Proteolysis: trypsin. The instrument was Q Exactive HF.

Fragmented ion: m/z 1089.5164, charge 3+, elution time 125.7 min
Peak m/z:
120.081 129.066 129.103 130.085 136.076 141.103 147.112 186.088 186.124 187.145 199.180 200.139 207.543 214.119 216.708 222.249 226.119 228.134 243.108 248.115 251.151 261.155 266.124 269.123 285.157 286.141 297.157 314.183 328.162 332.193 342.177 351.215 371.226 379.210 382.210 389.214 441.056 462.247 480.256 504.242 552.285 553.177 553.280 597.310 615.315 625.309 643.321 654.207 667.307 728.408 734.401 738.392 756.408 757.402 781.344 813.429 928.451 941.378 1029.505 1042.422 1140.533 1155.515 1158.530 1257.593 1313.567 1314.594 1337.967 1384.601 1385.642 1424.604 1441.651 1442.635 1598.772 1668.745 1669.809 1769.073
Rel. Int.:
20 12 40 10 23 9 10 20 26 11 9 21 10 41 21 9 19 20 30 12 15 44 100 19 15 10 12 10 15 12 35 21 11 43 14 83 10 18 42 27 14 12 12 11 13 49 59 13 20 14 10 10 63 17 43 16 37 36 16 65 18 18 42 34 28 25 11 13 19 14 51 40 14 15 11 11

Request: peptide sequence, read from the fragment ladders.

A precursor at m/z 1089.5164 with charge 3+ means a neutral mass of 3265.527 Da.

y ladder, read from the C-terminal end, beginning with water plus a proton (19.018):
y1 147.112: +128.094 = K
y2 261.155: +114.043 = N
y3 332.193: +71.038 = A
y4 389.214: +57.021 = G
y5 504.242: +115.028 = D
y6 667.307: +163.065 = Y
y7 781.344: +114.037 = N
y8 941.378: +160.034 = C(+57.02)
y9 1042.422: +101.044 = T
y10 1155.515: +113.093 = L/I
y12 1313.567: +158.052 = a gap consistent with A + S, or G + T
y13 1384.601: +71.034 = A
y? 1668.745: +284.144 = a gap consistent with F + H, or Q + R
Gap between the last y ion and the whole peptide (MH+): 1597.79 = residues left unassigned

b series, read from the N-terminus, starting from a proton (1.007):
b? 129.066: +128.059 = a gap consistent with Q, or A + G
b? 266.124: +137.058 = H
b? 379.210: +113.086 = L/I
b? 480.256: +101.046 = T
b? 643.321: +163.065 = Y
b? 756.408: +113.087 = L/I
b? 813.429: +57.021 = G
b? 928.451: +115.022 = D
b? 1029.505: +101.054 = T
b? 1158.530: +129.025 = E
b? 1257.593: +99.063 = V
b? 1598.772: +341.179 = residues left unassigned

What the steps support is <128.059>HLTYLGDTEV<341.179><284.144>A<158.052>LTC(cam)NYDGANK; they leave the rest open. Each L may be isoleucine.

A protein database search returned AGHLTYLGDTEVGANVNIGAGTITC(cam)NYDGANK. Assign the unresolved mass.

128.059 = AG (calculated 128.059)
341.179 = GANV (calculated 341.170)
284.144 = NIG (calculated 284.148)
158.052 = GT (calculated 158.069)
The whole peptide comes to 3265.531 Da, against 3265.527 measured.

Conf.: very strong
Peaks accounted for: 266.124 (b3); 389.214 (y4); 1042.422 (y9); 756.408 (b7); 643.321 (b6); 1441.651 (y14); 625.309 (b6-H2O); 261.155 (y2); 781.344 (y7); 379.210 (b4); 480.256 (b5); 1158.530 (b11); 214.119 (int(NV)); 129.103 (y1-H2O); 928.451 (b9); 941.378 (y8); 342.177 (int(VGAN)); 1257.593 (b12); 243.108 (int(GAN)); 1313.567 (y12); 504.242 (y5); 186.124 (int(NV-CO)); 136.076 (imm Y); 200.139 (int(NI-CO)); 351.215 (a4); 228.134 (int(NI)); 667.307 (y6); 186.088 (int(AN)); 1385.642 (y27-NH3++); 1140.533 (b11-H2O); 462.247 (b5-H2O); 1155.515 (y10); 1029.505 (b10); 813.429 (b8); 328.162 (int(NVN)); 1668.745 (y16); 251.151 (int(HL)); 285.157 (int(ANV)); 728.408 (a7); 1424.604 (y14-NH3); 1598.772 (b16); 1384.601 (y13); 332.193 (y3); 129.066 (b2); 248.115 (b3-H2O); 130.085 (y1-NH3); 738.392 (b7-H2O); 314.183 (y3-H2O); 147.112 (y1); 286.141 (int(LGD))